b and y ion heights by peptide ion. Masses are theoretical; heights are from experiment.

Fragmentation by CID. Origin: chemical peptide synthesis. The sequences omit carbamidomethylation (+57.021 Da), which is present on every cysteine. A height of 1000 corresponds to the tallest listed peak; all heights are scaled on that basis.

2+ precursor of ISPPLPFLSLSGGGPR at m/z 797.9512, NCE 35
508.313 ... 20 b5
697.893 ... 1000 y14(2+)
741.409 ... 30 y15(2+)
1087.589 ... 60 y11
1297.726 ... 10 y13

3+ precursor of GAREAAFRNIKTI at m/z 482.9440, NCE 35
233.150 ... 40 y2
430.230 ... 30 b8(2+)
487.252 ... 10 b9(2+)
543.794 ... 40 b10(2+)
607.841 ... 1000 b11(2+)
658.365 ... 40 b12(2+)

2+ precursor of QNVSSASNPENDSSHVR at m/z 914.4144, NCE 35
342.177 ... 30 b3
411.246 ... 40 y3
429.209 ... 10 b4
498.278 ... 40 y4
520.741 ... 10 y9(2+)
585.310 ... 220 y5
587.278 ... 20 b6
621.279 ... 40 y11(2+)
656.797 ... 60 y12(2+)
674.310 ... 30 b7
700.337 ... 130 y6
743.829 ... 100 y14(2+)
788.353 ... 70 b8
793.364 ... 80 y15(2+)
814.380 ... 150 y7
850.385 ... 120 y16(2+)
885.406 ... 10 b9
943.423 ... 30 y8
1014.449 ... 20 b10
1040.476 ... 1000 y9
1154.518 ... 220 y10
1241.551 ... 250 y11
1243.519 ... 20 b12
1312.588 ... 80 y12
1399.620 ... 80 y13
1486.652 ... 80 y14
1554.641 ... 10 b15
1585.720 ... 10 y15
1653.710 ... 50 b16

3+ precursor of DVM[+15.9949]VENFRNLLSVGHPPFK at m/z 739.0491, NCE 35
244.647 ... 10 y4(2+)
341.687 ... 20 y6(2+)
362.138 ... 100 b3
391.234 ... 40 y3
434.737 ... 50 y8(2+)
461.206 ... 30 b4
488.287 ... 330 y4
491.279 ... 40 y9(2+)
504.234 ... 20 b8(2+)
547.821 ... 30 y10(2+)
561.256 ... 80 b9(2+)
590.249 ... 20 b5
604.843 ... 50 y11(2+)
617.798 ... 290 b10(2+)
625.346 ... 80 y5
674.340 ... 160 b11(2+)
682.367 ... 310 y6
704.292 ... 110 b6
717.856 ... 1000 b12(2+)
756.428 ... 50 y13(2+)
767.390 ... 10 b13(2+)
781.436 ... 130 y7
795.901 ... 20 b14(2+)
813.449 ... 180 y14(2+)
851.360 ... 60 b7
864.430 ... 400 b15(2+)
868.468 ... 510 y8
877.970 ... 360 y15(2+)
912.957 ... 20 b16(2+)
927.505 ... 460 y16(2+)
961.483 ... 10 b17(2+)
981.552 ... 170 y9
1001.022 ... 330 y17(2+)
1007.461 ... 30 b8
1035.017 ... 140 b18(2+)
1121.504 ... 50 b9
1234.589 ... 60 b10
1347.673 ... 20 b11
1590.794 ... 20 b14

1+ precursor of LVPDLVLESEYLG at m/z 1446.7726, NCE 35
425.239 ... 10 b4
538.324 ... 20 b5
637.392 ... 10 b6
750.476 ... 20 b7
879.519 ... 80 b8
966.551 ... 20 b9
1095.593 ... 160 b10
1234.620 ... 170 y11
1258.656 ... 630 b11
1371.741 ... 1000 b12